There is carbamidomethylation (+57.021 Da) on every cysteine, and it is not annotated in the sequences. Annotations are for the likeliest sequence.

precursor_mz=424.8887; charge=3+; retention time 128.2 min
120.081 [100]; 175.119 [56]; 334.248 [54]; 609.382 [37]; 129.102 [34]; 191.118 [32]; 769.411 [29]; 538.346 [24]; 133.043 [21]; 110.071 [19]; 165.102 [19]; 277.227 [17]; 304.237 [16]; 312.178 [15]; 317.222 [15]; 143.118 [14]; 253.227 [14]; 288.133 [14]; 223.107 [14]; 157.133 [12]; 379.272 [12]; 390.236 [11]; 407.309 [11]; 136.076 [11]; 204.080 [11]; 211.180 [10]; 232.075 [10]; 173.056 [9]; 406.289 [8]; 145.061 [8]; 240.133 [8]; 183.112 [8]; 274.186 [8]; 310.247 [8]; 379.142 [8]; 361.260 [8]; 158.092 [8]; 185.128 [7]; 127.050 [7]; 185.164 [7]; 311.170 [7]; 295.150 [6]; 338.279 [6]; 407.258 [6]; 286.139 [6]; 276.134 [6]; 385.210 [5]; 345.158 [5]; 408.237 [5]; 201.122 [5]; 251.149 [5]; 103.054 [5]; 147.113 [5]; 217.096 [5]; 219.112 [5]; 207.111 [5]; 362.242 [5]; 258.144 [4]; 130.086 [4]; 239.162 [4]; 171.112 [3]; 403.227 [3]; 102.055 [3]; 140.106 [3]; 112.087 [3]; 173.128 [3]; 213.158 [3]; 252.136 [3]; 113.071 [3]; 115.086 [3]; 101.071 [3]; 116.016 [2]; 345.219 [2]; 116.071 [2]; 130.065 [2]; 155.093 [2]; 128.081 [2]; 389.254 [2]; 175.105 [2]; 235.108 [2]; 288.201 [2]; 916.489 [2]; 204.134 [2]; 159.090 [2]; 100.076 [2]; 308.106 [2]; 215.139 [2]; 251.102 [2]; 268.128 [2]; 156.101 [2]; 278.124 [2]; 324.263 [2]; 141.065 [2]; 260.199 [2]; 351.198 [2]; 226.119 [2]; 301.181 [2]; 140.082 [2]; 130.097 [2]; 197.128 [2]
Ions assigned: {"y1 +R": 175.119, "y2 +H": 312.178, "y4 +IL": 538.346, "y5 +A": 609.382, "y6 +C": 769.411, "y6^2+": 385.210, "y7 +F": 916.489, "b2 +N(deam)G": 173.056, "b3 +L": 286.139, "y1-NH3": 158.092, "y2-NH3": 295.150, "y3-NH3": 408.237, "b3-H2O": 268.128, "a2": 145.061, "a3": 258.144, "int(CAI)": 345.158, "int(AFC)": 379.142, "imm H": 110.071, "imm R-NH3": 112.087, "imm F": 120.081, "imm C(cam)": 133.043}
Top candidate: N(deam)GLAFCAILHR
How sure: 0.35
Also possible: something else 0.65
Neutral mass: 1271.644 Da

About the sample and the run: This sample is of Homo sapiens origin. Sample conditions: strain: HUVEC (primary human umbilical vein endothelial cells); material: endothelial cells; extract: cytoplasmic protein fraction; treatment: untreated control; method: Q Exactive, data-dependent acquisition, label-free. The sample was digested using trypsin. Fragmented by HCD.